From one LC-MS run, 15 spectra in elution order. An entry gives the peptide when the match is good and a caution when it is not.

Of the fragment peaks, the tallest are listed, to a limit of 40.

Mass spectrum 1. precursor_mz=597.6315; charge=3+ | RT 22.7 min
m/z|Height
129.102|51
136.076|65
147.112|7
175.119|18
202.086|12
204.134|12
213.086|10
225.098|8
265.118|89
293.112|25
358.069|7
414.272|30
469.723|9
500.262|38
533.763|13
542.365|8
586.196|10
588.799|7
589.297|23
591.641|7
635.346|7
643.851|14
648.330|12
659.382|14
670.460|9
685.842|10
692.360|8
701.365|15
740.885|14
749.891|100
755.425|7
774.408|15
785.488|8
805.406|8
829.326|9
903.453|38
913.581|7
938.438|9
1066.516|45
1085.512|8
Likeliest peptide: none found

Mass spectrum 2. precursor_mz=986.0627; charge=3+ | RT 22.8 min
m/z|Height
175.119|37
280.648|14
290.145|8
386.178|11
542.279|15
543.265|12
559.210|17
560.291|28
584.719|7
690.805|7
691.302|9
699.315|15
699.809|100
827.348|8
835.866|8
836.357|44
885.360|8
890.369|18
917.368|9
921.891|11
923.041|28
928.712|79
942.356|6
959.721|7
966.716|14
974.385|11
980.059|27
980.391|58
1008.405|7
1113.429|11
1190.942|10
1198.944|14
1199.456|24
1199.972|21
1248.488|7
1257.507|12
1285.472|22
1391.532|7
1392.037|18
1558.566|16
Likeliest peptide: GDDRDGYYGNGDTGDSHQQNEN[Deamidated]GGRDR, 90%
Mods: deamidation on N22 | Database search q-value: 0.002
Ions assigned: 175.119 (y1), 280.648 (y5^2), 290.145 (y2), 386.178 (internal-N[Deamidated]GGR), 542.279 (y5-H2O), 543.265 (y5-NH3), 559.210 (b5), 560.291 (y5), 690.805 (y12-H2O^2), 691.302 (y12-NH3^2), 699.809 (y12^2), 827.348 (y15-H2O^2), 836.357 (y15^2), 885.360 (y16-NH3^2), 890.369 (y24^3), 928.712 (y25^3), 942.356 (b8), 980.059 (parent-H2O^3), 980.391 (parent-NH3^3), 1113.429 (b10), 1198.944 (b22^2), 1199.456 (b22^2 13C), 1248.488 (y23-NH3^2), 1285.472 (b12), 1391.532 (b26^2), 1392.037 (b26^2 13C), 1558.566 (b15)

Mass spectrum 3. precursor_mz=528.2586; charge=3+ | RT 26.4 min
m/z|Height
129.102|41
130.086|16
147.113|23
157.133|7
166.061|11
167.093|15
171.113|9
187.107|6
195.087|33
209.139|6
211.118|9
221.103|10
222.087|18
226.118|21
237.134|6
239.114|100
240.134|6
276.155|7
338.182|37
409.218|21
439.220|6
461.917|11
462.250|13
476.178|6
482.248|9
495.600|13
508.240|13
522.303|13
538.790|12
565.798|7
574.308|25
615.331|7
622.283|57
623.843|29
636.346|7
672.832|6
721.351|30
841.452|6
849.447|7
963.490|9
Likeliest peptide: THVALNKVNS[Phospho]YEK, 99%
Mods: phosphorylation on S10 | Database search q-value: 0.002
Ions assigned: 129.102 (y1-H2O), 130.086 (y1-NH3), 147.113 (y1), 171.113 (internal-VA), 209.139 (internal-HV-CO), 211.118 (a2), 221.103 (b2-H2O), 237.134 (internal-HV), 239.114 (b2), 276.155 (y2), 338.182 (b3), 409.218 (b4), 439.220 (y3), 482.248 (y8-H3PO4^2), 495.600 (parent-H3PO4^3), 508.240 (y4-H3PO4), 522.303 (b5), 538.790 (y9-H3PO4^2), 574.308 (y10-H3PO4^2), 622.283 (y5-H3PO4), 623.843 (y11-H3PO4^2), 636.346 (b6), 672.832 (y11^2), 721.351 (y6-H3PO4), 849.447 (y7-H3PO4), 963.490 (y8-H3PO4)

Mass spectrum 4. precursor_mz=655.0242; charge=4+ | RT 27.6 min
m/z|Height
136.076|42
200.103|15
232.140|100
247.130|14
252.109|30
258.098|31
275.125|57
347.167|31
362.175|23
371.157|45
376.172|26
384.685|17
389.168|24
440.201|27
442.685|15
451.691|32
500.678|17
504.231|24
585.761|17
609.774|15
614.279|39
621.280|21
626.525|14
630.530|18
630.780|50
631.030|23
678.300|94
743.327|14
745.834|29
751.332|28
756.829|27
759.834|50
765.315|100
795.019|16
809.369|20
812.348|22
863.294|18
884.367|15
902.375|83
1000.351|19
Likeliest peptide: HHNPQHQQYANYVHSFS[Phospho]DDGR, 80% / HHNPQHQQYANYVHS[Phospho]FSDDGR, 15%
Ions assigned (best match): 136.076 (imm Y), 232.140 (y2), 247.130 (a2), 252.109 (internal-HN), 275.125 (b2), 347.167 (y3), 371.157 (b3-H2O), 376.172 (b6^2), 389.168 (b3), 440.201 (b7^2), 451.691 (y8-H3PO4^2), 500.678 (y8^2), 504.231 (b8^2), 585.761 (b9^2), 614.279 (b5), 621.280 (b10^2), 630.530 (parent-H3PO4^4), 630.780 (parent-H3PO4^4 13C), 631.030 (parent-H3PO4^4 13C2), 678.300 (b11^2), 751.332 (b6), 756.829 (y13-H3PO4^2), 759.834 (b12^2), 765.315 (y7-H3PO4), 809.369 (b13^2), 863.294 (y7), 902.375 (y8-H3PO4), 1000.351 (y8)

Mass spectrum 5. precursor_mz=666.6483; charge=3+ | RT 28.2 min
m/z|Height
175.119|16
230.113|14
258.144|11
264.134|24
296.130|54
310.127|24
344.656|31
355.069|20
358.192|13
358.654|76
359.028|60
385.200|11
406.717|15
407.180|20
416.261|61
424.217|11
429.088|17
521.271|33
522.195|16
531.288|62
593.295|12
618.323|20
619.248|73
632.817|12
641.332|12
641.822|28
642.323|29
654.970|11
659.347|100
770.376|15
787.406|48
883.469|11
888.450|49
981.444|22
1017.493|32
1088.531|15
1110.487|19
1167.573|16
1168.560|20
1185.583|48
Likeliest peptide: KES[Phospho]PPPPPAETQQDGALR, 90%
Mods: phosphorylation on S3 | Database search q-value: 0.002
Ions assigned: 175.119 (y1), 230.113 (internal-TQ), 258.144 (b2), 310.127 (b5^2), 358.192 (b7-H3PO4^2), 358.654 (b6^2), 385.200 (y7-H2O^2), 406.717 (b8-H3PO4^2), 407.180 (b7^2), 416.261 (y4), 424.217 (b4-H3PO4), 521.271 (b5-H3PO4), 522.195 (b4), 531.288 (y5), 593.295 (y11^2), 618.323 (b6-H3PO4), 619.248 (b5), 632.817 (y12-H2O^2), 641.332 (y6-H2O), 641.822 (y12^2), 642.323 (y6-NH3), 659.347 (y6), 770.376 (y7-NH3), 787.406 (y7), 883.469 (b9-H3PO4), 888.450 (y8), 981.444 (b9), 1017.493 (y9), 1088.531 (y10), 1110.487 (b10), 1167.573 (y11-H2O), 1168.560 (y11-NH3), 1185.583 (y11)

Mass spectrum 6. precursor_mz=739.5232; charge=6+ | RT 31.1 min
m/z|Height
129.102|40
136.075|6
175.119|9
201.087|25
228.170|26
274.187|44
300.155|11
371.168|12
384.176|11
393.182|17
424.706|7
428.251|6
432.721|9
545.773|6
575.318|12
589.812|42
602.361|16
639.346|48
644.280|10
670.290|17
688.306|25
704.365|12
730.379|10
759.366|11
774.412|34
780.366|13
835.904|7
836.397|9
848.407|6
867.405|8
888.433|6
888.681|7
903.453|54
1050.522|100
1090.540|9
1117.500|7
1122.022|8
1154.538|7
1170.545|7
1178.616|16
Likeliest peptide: ASFHSGTPPPFGGASHLYIPAPPHHHPHHHAPQQHQM[Oxidation]DVR picked at isotope +1, 55%
Ions assigned: 136.075 (imm Y), 175.119 (y1), 274.187 (y2), 384.176 (b8-H2O^2), 393.182 (b8^2), 670.290 (b7-H2O), 688.306 (b7), 780.366 (y19^3), 836.397 (y21^3), 867.405 (y14^2), 1090.540 (y9-CH4SO), 1154.538 (y9)

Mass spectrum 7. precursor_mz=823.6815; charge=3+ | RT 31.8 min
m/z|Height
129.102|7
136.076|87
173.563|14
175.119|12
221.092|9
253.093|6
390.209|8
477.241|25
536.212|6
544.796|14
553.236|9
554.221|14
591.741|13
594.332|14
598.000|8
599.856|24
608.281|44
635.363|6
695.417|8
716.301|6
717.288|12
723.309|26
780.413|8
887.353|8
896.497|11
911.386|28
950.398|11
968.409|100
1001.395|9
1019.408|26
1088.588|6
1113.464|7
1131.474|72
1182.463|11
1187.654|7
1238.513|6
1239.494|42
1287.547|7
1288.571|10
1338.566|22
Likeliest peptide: HDN[Deamidated]SVYTSNYGVYGSTDMSSQR, 95%
Mods: deamidation on N3 | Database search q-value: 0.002
Ions assigned: 136.076 (imm Y), 175.119 (y1), 221.092 (internal-YG), 253.093 (b2), 390.209 (y3), 477.241 (y4), 536.212 (b5-H2O), 554.221 (b5), 591.741 (b10^2), 608.281 (y5), 717.288 (b6), 723.309 (y6), 887.353 (b8-H2O), 911.386 (y8), 950.398 (y9-H2O), 968.409 (y9), 1001.395 (b9-H2O), 1019.408 (b9), 1113.464 (y10-H2O), 1131.474 (y10), 1182.463 (b10), 1239.494 (b11), 1287.547 (y12), 1338.566 (b12)

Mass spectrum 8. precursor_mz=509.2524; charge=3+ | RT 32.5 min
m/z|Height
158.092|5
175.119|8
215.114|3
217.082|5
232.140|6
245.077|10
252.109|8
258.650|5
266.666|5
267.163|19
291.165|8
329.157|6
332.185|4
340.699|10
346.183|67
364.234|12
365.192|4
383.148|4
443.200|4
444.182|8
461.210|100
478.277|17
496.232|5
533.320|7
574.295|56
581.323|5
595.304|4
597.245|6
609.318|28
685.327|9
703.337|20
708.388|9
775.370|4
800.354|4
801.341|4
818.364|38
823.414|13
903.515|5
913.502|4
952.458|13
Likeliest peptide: no reliable match

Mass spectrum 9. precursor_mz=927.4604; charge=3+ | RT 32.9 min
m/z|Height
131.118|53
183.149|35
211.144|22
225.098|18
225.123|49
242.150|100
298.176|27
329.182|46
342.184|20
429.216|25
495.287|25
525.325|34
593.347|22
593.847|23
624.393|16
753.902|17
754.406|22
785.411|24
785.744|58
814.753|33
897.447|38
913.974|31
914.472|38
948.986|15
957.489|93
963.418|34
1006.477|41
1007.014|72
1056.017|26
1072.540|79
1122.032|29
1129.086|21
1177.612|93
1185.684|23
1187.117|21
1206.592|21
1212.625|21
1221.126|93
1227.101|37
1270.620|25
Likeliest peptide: LQSPIMVSGNTHYS[Phospho]PVHEVVPRPR, 65% / LQSPIMVSGNT[Phospho]HYSPVHEVVPRPR, 15%
Ions assigned (best match): 183.149 (internal-PI-CO), 211.144 (internal-PI), 225.123 (b2-NH3), 242.150 (b2), 298.176 (internal-SPI), 329.182 (b3), 342.184 (internal-PIM), 429.216 (internal-SPIM), 495.287 (y8^2), 525.325 (y4), 593.347 (y10^2), 593.847 (y10^2 13C), 624.393 (y5), 913.974 (y16-H3PO4^2), 914.472 (y16-H3PO4^2 13C), 957.489 (y17-H3PO4^2), 1006.477 (y17^2), 1056.017 (y18^2), 1072.540 (y19-H3PO4^2), 1129.086 (y20-H3PO4^2), 1177.612 (y21-H3PO4^2), 1185.684 (y10), 1221.126 (y22-H3PO4^2)

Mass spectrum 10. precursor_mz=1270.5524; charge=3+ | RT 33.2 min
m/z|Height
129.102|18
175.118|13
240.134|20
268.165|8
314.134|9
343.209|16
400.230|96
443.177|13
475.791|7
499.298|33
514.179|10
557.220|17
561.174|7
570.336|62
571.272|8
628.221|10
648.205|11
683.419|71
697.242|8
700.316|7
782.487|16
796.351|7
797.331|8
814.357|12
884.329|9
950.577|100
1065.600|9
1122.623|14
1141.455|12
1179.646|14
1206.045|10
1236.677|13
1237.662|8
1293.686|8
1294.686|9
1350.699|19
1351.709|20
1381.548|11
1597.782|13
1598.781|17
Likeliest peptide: EKPTDENPDDGSNPDGEDNSVSC[Carbamidomethyl]GGGGD[Carbamidomethyl]PAVLAVGPAR, 50% / EKPTDENPDDGSNPDGE[Carbamidomethyl]DNSVSC[Carbamidomethyl]GGGGDPAVLAVGPAR, 10%
Ions assigned (best match): 175.118 (y1), 240.134 (b2-H2O), 268.165 (internal-PAV), 314.134 (internal-PTD), 343.209 (y3), 400.230 (y4), 443.177 (internal-PTDE), 475.791 (y10^2), 499.298 (y5), 514.179 (internal-PDGED), 557.220 (internal-PTDEN), 570.336 (y6), 571.272 (b5), 628.221 (internal-PDGEDN), 683.419 (y7), 700.316 (b6), 782.487 (y8), 796.351 (b7-H2O), 797.331 (b7-NH3), 814.357 (b7), 950.577 (y10), 1122.623 (y11), 1141.455 (b10), 1179.646 (y12), 1206.045 (y25^2), 1236.677 (y13), 1293.686 (y14), 1294.686 (y14 13C), 1350.699 (y15), 1351.709 (y15 13C), 1381.548 (b13-H2O), 1597.782 (y17), 1598.781 (y17 13C)

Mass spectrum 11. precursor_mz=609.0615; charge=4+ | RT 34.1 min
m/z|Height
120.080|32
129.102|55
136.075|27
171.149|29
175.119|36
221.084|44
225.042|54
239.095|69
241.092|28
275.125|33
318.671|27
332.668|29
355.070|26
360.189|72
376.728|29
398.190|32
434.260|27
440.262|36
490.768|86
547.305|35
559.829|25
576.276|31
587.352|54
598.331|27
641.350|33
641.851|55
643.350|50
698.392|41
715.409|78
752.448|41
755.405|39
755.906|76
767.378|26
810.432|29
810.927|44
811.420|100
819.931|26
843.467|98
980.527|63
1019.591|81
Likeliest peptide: KHHNFMQDLSTLHQQVEAIR picked at isotope +1, 99%
Mods: none | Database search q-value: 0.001
Ions assigned: 120.080 (imm F), 175.119 (y1), 275.125 (internal-HH), 332.668 (b5^2), 398.190 (b6^2), 490.768 (y8^2), 547.305 (y9^2), 576.276 (b9^2), 587.352 (y5), 641.350 (y11^2), 641.851 (y11^2 13C), 715.409 (y6), 755.405 (y13^2), 755.906 (y13^2 13C), 810.432 (y14-H2O^2), 810.927 (y14-NH3^2), 843.467 (y7), 980.527 (y8)

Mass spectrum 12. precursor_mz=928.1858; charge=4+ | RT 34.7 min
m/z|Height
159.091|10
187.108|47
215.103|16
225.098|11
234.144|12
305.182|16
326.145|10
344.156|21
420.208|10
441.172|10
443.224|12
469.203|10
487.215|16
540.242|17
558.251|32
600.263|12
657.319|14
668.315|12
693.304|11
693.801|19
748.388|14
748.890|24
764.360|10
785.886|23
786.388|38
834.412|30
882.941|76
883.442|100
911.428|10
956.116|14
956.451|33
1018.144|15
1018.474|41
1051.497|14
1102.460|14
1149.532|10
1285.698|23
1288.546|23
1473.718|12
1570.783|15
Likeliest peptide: DVSGGAAVWGAAGDNHHNVEPPPPQVTHFNMVDASK picked at isotope +1, 85%
Mods: none
Ions assigned: 159.091 (imm W), 187.108 (a2), 215.103 (b2), 234.144 (y2), 305.182 (y3), 420.208 (y4), 469.203 (b6-H2O), 487.215 (b6), 540.242 (b7-H2O), 558.251 (b7), 657.319 (b8), 764.360 (y7), 785.886 (y14^2), 786.388 (y14^2 13C), 834.412 (y15^2), 882.941 (y16^2), 883.442 (y16^2 13C), 911.428 (y8), 956.116 (y27^3), 956.451 (y27^3 13C), 1018.144 (y28^3), 1018.474 (y28^3 13C), 1149.532 (y10), 1473.718 (y13)

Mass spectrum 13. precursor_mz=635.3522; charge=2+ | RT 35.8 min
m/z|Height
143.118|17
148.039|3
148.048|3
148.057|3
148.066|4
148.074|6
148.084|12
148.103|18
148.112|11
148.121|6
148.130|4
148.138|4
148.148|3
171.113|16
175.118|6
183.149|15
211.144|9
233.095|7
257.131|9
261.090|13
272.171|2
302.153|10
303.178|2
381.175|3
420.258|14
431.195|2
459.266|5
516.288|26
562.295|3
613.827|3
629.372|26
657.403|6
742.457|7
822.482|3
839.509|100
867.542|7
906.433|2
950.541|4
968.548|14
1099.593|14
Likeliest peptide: no confident match

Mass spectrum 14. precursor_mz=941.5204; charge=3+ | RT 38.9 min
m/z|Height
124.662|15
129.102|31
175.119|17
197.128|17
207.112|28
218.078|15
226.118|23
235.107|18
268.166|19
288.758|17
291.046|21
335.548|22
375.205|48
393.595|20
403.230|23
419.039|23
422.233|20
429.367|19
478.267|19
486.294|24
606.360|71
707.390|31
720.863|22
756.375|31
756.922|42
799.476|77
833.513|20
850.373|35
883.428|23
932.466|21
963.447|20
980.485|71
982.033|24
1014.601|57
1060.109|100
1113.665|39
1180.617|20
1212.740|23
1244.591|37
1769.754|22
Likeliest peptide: KPPSIT[Phospho]PPTSASPVAVVVSKPILTPMK, 55% / KPPS[Phospho]ITPPTSASPVAVVVSKPILTPMK, 30%
Ions assigned (best match): 129.102 (y1-H2O), 197.128 (internal-PV), 268.166 (internal-PVA), 375.205 (y3), 606.360 (b6-H3PO4), 707.390 (b15-H3PO4^2), 720.863 (b14^2), 756.375 (b15^2), 756.922 (b16-H3PO4^2), 799.476 (y7), 833.513 (y16^2), 1014.601 (y9), 1060.109 (y21^2), 1113.665 (y10), 1212.740 (y11), 1244.591 (b12)

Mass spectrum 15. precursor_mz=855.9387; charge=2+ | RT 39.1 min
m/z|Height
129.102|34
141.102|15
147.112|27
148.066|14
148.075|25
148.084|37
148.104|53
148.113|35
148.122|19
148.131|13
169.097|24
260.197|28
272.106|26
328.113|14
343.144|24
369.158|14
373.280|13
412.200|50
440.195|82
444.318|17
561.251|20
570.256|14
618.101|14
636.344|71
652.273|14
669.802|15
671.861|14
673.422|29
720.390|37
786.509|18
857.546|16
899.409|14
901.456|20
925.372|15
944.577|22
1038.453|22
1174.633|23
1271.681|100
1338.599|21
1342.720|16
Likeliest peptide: C[Pyro-carbamidomethyl]KPAPDDSALTQALLK, 75%
Ions assigned: 129.102 (y1-H2O), 141.102 (internal-PA-CO), 147.112 (y1), 169.097 (internal-PA), 260.197 (y2), 272.106 (b2), 328.113 (internal-PDD), 369.158 (b3), 373.280 (y3), 412.200 (a4), 440.195 (b4), 444.318 (y4), 561.251 (b11-H2O^2), 570.256 (b11^2), 636.344 (y12^2), 652.273 (b6), 669.802 (b13^2), 671.861 (y13^2), 673.422 (y6), 720.390 (y14^2), 786.509 (y7), 857.546 (y8), 925.372 (b9), 944.577 (y9), 1038.453 (b10), 1174.633 (y11), 1271.681 (y12), 1338.599 (b13), 1342.720 (y13)

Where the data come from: The proteins had been digested by trypsin. Run on Orbitrap Fusion.